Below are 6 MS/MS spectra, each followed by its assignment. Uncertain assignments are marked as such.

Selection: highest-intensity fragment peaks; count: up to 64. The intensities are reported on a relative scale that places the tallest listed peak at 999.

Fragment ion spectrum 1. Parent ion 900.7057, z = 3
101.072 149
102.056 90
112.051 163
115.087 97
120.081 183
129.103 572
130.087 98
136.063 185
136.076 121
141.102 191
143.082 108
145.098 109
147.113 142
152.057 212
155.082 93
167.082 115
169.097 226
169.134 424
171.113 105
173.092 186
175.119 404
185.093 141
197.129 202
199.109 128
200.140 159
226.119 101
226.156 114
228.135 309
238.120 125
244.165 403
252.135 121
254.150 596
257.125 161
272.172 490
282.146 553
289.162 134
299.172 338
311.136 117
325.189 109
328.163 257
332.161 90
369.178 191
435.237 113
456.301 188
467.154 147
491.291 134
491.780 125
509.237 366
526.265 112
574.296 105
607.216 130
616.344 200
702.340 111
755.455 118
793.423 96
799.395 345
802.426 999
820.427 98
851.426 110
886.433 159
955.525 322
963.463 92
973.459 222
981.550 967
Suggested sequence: LNAAAPFSSSSSSSS[+79.9663]S[+79.9663]VSSPSENQPK
Confidence in the match: very weak, 5%
Other candidates: LNAAAPFSSSSSS[+79.9663]SSS[+79.9663]VSSPSENQPK - very weak, 5%; LNAAAPFSSSSSSS[+79.9663]SS[+79.9663]VSSPSENQPK - very weak, 5%; LNAAAPFS[+79.9663]SSSSSSSS[+79.9663]VSSPSENQPK - very weak, 5%
Measured neutral mass: 2699.095 Da
Annotation under the best match:
101.072 149 Q immonium
102.056 90 E immonium
112.051 163 n/a
115.087 97 n/a
120.081 183 F immonium
129.103 572 y1-H2O
130.087 98 y1-NH3
136.063 185 n/a
136.076 121 n/a
141.102 191 n/a
143.082 108 n/a
145.098 109 n/a
147.113 142 y1
152.057 212 n/a
155.082 93 n/a
167.082 115 n/a
169.097 226 n/a
169.134 424 n/a
171.113 105 n/a
173.092 186 n/a
175.119 404 n/a
185.093 141 n/a
197.129 202 n/a
199.109 128 n/a
200.140 159 a2
226.119 101 n/a
226.156 114 y2-H2O
228.135 309 b2
238.120 125 n/a
244.165 403 y2
252.135 121 n/a
254.150 596 n/a
257.125 161 internal-NAA
272.172 490 n/a
282.146 553 b3-NH3
289.162 134 n/a
299.172 338 b3
311.136 117 n/a
325.189 109 n/a
328.163 257 internal-NAAA
332.161 90 internal-PFS
369.178 191 n/a
435.237 113 n/a
456.301 188 n/a
467.154 147 n/a
491.291 134 n/a
491.780 125 n/a
509.237 366 n/a
526.265 112 n/a
574.296 105 n/a
607.216 130 n/a
616.344 200 n/a
702.340 111 y6
755.455 118 n/a
793.423 96 n/a
799.395 345 y7
802.426 999 n/a
820.427 98 n/a
851.426 110 n/a
886.433 159 y8
955.525 322 n/a
963.463 92 n/a
973.459 222 y9
981.550 967 n/a

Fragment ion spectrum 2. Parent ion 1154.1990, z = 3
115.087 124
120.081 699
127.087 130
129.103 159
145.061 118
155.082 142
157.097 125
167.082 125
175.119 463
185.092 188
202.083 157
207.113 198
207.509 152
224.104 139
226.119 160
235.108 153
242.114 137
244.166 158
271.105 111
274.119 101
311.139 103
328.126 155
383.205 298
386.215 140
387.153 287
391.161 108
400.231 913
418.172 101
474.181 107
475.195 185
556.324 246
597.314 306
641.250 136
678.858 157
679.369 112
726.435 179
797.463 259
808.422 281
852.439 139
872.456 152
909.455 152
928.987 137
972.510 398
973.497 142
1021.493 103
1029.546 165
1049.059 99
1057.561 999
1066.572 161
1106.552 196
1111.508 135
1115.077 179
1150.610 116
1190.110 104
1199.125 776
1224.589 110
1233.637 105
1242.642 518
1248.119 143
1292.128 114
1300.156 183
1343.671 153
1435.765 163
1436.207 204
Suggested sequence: FSGGSGPSSDSPADGLSLQSTAGNRYS[+79.9663]AGLGVPQR
Confidence in the match: strong, 90%
Modifications: phosphorylation on S27
Calculated monoisotopic mass: 3459.5692 Da
Measured neutral mass: 3459.575 Da
Stretches of unproven order: F1-S2, G3-S11, P12-D14, G15-L16, S17-S27, G29-L30, G31-V32, P33-Q34
Annotation:
115.087 124 n/a
120.081 699 F immonium
127.087 130 internal-GP-CO
129.103 159 internal-GV-CO
145.061 118 internal-SG
155.082 142 internal-GP
157.097 125 internal-GV
167.082 125 internal-PS-H2O
175.119 463 y1
185.092 188 internal-PS
202.083 157 internal-SGG
207.113 198 a2
207.509 152 n/a
224.104 139 internal-SGP-H2O
226.119 160 internal-PQ
235.108 153 b2
242.114 137 internal-SGP
244.166 158 n/a
271.105 111 n/a
274.119 101 b3-H2O
311.139 103 n/a
328.126 155 n/a
383.205 298 y3-NH3
386.215 140 n/a
387.153 287 internal-PSSD
391.161 108 n/a
400.231 913 y3
418.172 101 b5-H2O
474.181 107 internal-PSSDS
475.195 185 b6-H2O
556.324 246 y5
597.314 306 n/a
641.250 136 n/a
678.858 157 y13-H3PO4++
679.369 112 n/a
726.435 179 y7
797.463 259 y8
808.422 281 y16-H3PO4++
852.439 139 n/a
872.456 152 y17-H3PO4++
909.455 152 n/a
928.987 137 y18-H3PO4++
972.510 398 y19-H3PO4++
973.497 142 n/a
1021.493 103 y19++
1029.546 165 y10-H3PO4
1049.059 99 n/a
1057.561 999 y21-H3PO4++
1066.572 161 n/a
1106.552 196 y21++
1111.508 135 n/a
1115.077 179 y22-H3PO4++
1150.610 116 y23-H3PO4++
1190.110 104 n/a
1199.125 776 y24-H3PO4++
1224.589 110 n/a
1233.637 105 n/a
1242.642 518 y25-H3PO4++
1248.119 143 y24++
1292.128 114 n/a
1300.156 183 y26-H3PO4++
1343.671 153 y27-H3PO4++
1435.765 163 n/a
1436.207 204 n/a

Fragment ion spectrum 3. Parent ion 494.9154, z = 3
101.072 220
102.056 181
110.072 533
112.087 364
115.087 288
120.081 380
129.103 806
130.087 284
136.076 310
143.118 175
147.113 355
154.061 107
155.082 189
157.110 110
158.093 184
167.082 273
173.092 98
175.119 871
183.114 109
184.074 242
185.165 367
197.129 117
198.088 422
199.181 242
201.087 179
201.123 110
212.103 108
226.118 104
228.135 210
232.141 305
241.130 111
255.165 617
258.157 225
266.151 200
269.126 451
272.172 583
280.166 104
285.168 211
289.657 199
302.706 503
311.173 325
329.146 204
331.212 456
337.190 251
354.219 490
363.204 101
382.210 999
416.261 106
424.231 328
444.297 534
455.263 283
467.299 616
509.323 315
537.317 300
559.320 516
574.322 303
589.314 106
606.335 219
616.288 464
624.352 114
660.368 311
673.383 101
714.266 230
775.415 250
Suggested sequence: RTPS[+79.9663]ISTTDLVGR
Confidence in the match: moderate, 75%
Other candidates: RTPSIS[+79.9663]TTDLVGR - very weak, 15%
Measured neutral mass: 1481.724 Da
Annotation under the best match:
101.072 220 n/a
102.056 181 n/a
110.072 533 n/a
112.087 364 R-NH3 immonium
115.087 288 n/a
120.081 380 n/a
129.103 806 n/a
130.087 284 n/a
136.076 310 n/a
143.118 175 n/a
147.113 355 n/a
154.061 107 n/a
155.082 189 n/a
157.110 110 y1-H2O
158.093 184 y1-NH3
167.082 273 n/a
173.092 98 n/a
175.119 871 y1
183.114 109 n/a
184.074 242 n/a
185.165 367 n/a
197.129 117 n/a
198.088 422 n/a
199.181 242 n/a
201.087 179 n/a
201.123 110 n/a
212.103 108 n/a
226.118 104 n/a
228.135 210 n/a
232.141 305 y2
241.130 111 b2-NH3
255.165 617 n/a
258.157 225 b2
266.151 200 n/a
269.126 451 n/a
272.172 583 n/a
280.166 104 y5++
285.168 211 n/a
289.657 199 n/a
302.706 503 n/a
311.173 325 n/a
329.146 204 n/a
331.212 456 y3
337.190 251 n/a
354.219 490 n/a
363.204 101 b7-H3PO4++
382.210 999 n/a
416.261 106 n/a
424.231 328 b4-H3PO4
444.297 534 y4
455.263 283 n/a
467.299 616 n/a
509.323 315 n/a
537.317 300 b5-H3PO4
559.320 516 y5
574.322 303 n/a
589.314 106 n/a
606.335 219 n/a
616.288 464 n/a
624.352 114 b6-H3PO4
660.368 311 y6
673.383 101 n/a
714.266 230 n/a
775.415 250 n/a

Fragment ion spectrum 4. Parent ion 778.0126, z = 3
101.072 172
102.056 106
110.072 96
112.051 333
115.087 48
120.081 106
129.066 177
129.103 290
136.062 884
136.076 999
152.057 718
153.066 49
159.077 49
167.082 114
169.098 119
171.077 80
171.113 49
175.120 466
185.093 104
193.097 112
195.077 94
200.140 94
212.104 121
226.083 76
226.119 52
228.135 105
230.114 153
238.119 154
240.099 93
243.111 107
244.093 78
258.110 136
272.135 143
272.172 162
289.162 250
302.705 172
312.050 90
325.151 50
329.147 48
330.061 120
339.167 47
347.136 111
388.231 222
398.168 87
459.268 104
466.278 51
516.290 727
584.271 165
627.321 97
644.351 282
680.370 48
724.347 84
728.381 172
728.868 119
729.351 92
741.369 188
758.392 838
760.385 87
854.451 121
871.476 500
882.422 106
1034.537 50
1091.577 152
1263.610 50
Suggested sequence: SSTAS[+79.9663]PASTQAGDGYLNQGAVNR
Confidence in the match: moderate, 65%
Other candidates: SS[+79.9663]TASPASTQAGDGYLNQGAVNR - very weak, 10%; S[+79.9663]STASPASTQAGDGYLNQGAVNR - very weak, 5%; SST[+79.9663]ASPASTQAGDGYLNQGAVNR - very weak, 5%
Measured neutral mass: 2331.016 Da
Annotation under the best match:
101.072 172 Q immonium
102.056 106 n/a
110.072 96 n/a
112.051 333 n/a
115.087 48 n/a
120.081 106 n/a
129.066 177 internal-AG
129.103 290 n/a
136.062 884 n/a
136.076 999 Y immonium
152.057 718 n/a
153.066 49 n/a
159.077 49 internal-AS
167.082 114 n/a
169.098 119 internal-PA
171.077 80 n/a
171.113 49 internal-AV
175.120 466 y1
185.093 104 n/a
193.097 112 n/a
195.077 94 n/a
200.140 94 internal-LN-CO
212.104 121 internal-TQ-H2O
226.083 76 n/a
226.119 52 n/a
228.135 105 internal-LN
230.114 153 internal-TQ
238.119 154 n/a
240.099 93 n/a
243.111 107 internal-NQ
244.093 78 internal-AGD
258.110 136 b3-H2O
272.135 143 y2-NH3
272.172 162 n/a
289.162 250 y2
302.705 172 n/a
312.050 90 n/a
325.151 50 n/a
329.147 48 b4-H2O
330.061 120 n/a
339.167 47 n/a
347.136 111 n/a
388.231 222 y3
398.168 87 n/a
459.268 104 y4
466.278 51 n/a
516.290 727 y5
584.271 165 b7-H3PO4
627.321 97 y6-NH3
644.351 282 y6
680.370 48 n/a
724.347 84 n/a
728.381 172 n/a
728.868 119 n/a
729.351 92 n/a
741.369 188 y7-NH3
758.392 838 y7
760.385 87 n/a
854.451 121 y8-NH3
871.476 500 y8
882.422 106 n/a
1034.537 50 y9
1091.577 152 n/a
1263.610 50 y12

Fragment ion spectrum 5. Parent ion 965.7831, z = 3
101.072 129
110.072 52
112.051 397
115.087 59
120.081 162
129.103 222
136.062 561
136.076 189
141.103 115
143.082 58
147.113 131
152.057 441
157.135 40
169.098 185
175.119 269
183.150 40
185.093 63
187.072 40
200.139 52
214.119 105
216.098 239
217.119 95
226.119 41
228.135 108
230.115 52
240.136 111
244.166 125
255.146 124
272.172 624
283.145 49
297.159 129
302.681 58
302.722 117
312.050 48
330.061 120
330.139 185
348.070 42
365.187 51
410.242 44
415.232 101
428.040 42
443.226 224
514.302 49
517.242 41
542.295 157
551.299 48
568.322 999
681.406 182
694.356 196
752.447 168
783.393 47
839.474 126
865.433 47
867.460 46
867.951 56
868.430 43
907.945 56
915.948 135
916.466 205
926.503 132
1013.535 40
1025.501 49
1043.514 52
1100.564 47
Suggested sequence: SQNLVST[+79.9663]PPSTPSGTSSSSSSSALPAQPR
Confidence in the match: very weak, 35%
Other candidates: SQNLVS[+79.9663]TPPSTPSGTSSSSSSSALPAQPR - very weak, 15%; SQNLVSTPPST[+79.9663]PSGTSSSSSSSALPAQPR - very weak, 10%; SQNLVSTPPSTPSGTSSS[+79.9663]SSSSALPAQPR - very weak, 10%
Measured neutral mass: 2894.327 Da
Annotation under the best match:
101.072 129 Q immonium
110.072 52 n/a
112.051 397 n/a
115.087 59 n/a
120.081 162 n/a
129.103 222 n/a
136.062 561 n/a
136.076 189 n/a
141.103 115 internal-PA-CO
143.082 58 n/a
147.113 131 n/a
152.057 441 n/a
157.135 40 n/a
169.098 185 internal-PA
175.119 269 y1
183.150 40 n/a
185.093 63 internal-PS
187.072 40 n/a
200.139 52 internal-NL-CO
214.119 105 n/a
216.098 239 b2
217.119 95 n/a
226.119 41 internal-QP
228.135 108 internal-NL
230.115 52 n/a
240.136 111 n/a
244.166 125 n/a
255.146 124 y2-NH3
272.172 624 y2
283.145 49 n/a
297.159 129 n/a
302.681 58 n/a
302.722 117 n/a
312.050 48 n/a
330.061 120 n/a
330.139 185 b3
348.070 42 n/a
365.187 51 n/a
410.242 44 internal-LPAQ
415.232 101 a4
428.040 42 n/a
443.226 224 b4
514.302 49 a5
517.242 41 n/a
542.295 157 b5
551.299 48 y5-NH3
568.322 999 y5
681.406 182 y6
694.356 196 n/a
752.447 168 y7
783.393 47 n/a
839.474 126 y8
865.433 47 n/a
867.460 46 n/a
867.951 56 n/a
868.430 43 n/a
907.945 56 n/a
915.948 135 n/a
916.466 205 n/a
926.503 132 y9
1013.535 40 y10
1025.501 49 n/a
1043.514 52 y22++
1100.564 47 y11

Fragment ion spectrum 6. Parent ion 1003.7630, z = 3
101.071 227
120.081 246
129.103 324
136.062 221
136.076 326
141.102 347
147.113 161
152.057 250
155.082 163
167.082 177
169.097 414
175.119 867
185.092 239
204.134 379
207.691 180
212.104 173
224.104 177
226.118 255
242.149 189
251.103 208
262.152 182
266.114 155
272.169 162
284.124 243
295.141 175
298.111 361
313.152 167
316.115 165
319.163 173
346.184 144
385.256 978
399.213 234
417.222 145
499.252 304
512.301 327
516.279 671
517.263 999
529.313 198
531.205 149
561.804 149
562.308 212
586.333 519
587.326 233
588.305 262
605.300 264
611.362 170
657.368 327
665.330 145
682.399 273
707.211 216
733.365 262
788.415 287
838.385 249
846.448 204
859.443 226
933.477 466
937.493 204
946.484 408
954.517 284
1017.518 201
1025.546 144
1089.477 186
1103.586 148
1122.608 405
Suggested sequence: EEYRFS[+79.9663]GGSGPSSDSPADGLSLQSTAGNR
Confidence in the match: very weak, 25%
Other candidates: EEYRFSGGS[+79.9663]GPSSDSPADGLSLQSTAGNR - very weak, 20%; EEY[+79.9663]RFSGGSGPSSDSPADGLSLQSTAGNR - very weak, 15%; EEYRFSGGSGPSSDS[+79.9663]PADGLSLQSTAGNR - very weak, 15%
Measured neutral mass: 3008.267 Da
Annotation under the best match:
101.071 227 Q immonium
120.081 246 F immonium
129.103 324 n/a
136.062 221 n/a
136.076 326 Y immonium
141.102 347 n/a
147.113 161 n/a
152.057 250 n/a
155.082 163 n/a
167.082 177 n/a
169.097 414 n/a
175.119 867 y1
185.092 239 n/a
204.134 379 n/a
207.691 180 n/a
212.104 173 n/a
224.104 177 n/a
226.118 255 n/a
242.149 189 n/a
251.103 208 n/a
262.152 182 n/a
266.114 155 n/a
272.169 162 n/a
284.124 243 n/a
295.141 175 n/a
298.111 361 n/a
313.152 167 n/a
316.115 165 n/a
319.163 173 n/a
346.184 144 y3
385.256 978 n/a
399.213 234 y4-H2O
417.222 145 y4
499.252 304 n/a
512.301 327 n/a
516.279 671 n/a
517.263 999 n/a
529.313 198 n/a
531.205 149 n/a
561.804 149 n/a
562.308 212 n/a
586.333 519 n/a
587.326 233 n/a
588.305 262 n/a
605.300 264 y6
611.362 170 n/a
657.368 327 n/a
665.330 145 n/a
682.399 273 n/a
707.211 216 n/a
733.365 262 y7
788.415 287 n/a
838.385 249 n/a
846.448 204 y8
859.443 226 n/a
933.477 466 y9
937.493 204 n/a
946.484 408 n/a
954.517 284 n/a
1017.518 201 n/a
1025.546 144 n/a
1089.477 186 n/a
1103.586 148 y11
1122.608 405 n/a

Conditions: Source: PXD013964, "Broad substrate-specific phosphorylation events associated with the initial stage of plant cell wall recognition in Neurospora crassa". The sample originates from Neurospora crassa. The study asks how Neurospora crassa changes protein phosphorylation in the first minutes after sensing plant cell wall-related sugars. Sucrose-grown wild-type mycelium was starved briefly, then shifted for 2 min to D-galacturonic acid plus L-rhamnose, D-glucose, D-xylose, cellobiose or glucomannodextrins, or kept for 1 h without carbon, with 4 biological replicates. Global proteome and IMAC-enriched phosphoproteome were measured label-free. The sample was digested using trypsin. These spectra were measured on Q Exactive.